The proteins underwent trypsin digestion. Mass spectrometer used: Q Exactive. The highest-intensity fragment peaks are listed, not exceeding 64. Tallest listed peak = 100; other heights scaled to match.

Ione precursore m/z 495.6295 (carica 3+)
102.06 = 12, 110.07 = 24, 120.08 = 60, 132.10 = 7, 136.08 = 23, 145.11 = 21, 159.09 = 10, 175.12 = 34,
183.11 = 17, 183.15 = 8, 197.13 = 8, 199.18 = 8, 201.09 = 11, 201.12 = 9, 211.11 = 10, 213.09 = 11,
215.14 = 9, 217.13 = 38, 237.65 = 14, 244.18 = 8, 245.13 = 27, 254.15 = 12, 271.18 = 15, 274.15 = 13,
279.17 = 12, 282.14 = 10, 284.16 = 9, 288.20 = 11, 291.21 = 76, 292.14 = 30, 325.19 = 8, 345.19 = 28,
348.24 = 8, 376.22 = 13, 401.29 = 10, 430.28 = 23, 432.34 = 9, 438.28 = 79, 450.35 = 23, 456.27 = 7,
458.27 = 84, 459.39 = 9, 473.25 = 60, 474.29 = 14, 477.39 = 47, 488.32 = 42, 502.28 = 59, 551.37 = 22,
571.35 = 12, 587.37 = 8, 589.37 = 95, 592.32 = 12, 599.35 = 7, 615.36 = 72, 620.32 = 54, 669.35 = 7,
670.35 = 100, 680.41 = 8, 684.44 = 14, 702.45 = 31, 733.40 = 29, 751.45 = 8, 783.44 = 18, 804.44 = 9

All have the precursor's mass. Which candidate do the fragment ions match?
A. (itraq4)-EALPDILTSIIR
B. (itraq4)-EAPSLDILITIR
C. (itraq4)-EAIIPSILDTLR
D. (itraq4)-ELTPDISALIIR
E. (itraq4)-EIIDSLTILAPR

Answer A: (itraq4)-EALPDILTSIIR. The matched b and y ions number 11 for A, 4 for B, 6 for C, 4 for D and 2 for E.

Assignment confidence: near certain
Interpreted peaks: 670.35 is b5 | 589.37 is y5 | 458.27 is b3 | 488.32 is y4 | 175.12 is y1 | 702.45 is y6 | 345.19 is b2 | 430.28 is a3 | 145.11 is whole tag | 783.44 is b6 | 271.18 is y2-NH3 | 684.44 is y6-H2O | 274.15 is b1 | 102.06 is imm(E) | 571.35 is y5-H2O | 288.20 is y2 | 401.29 is y3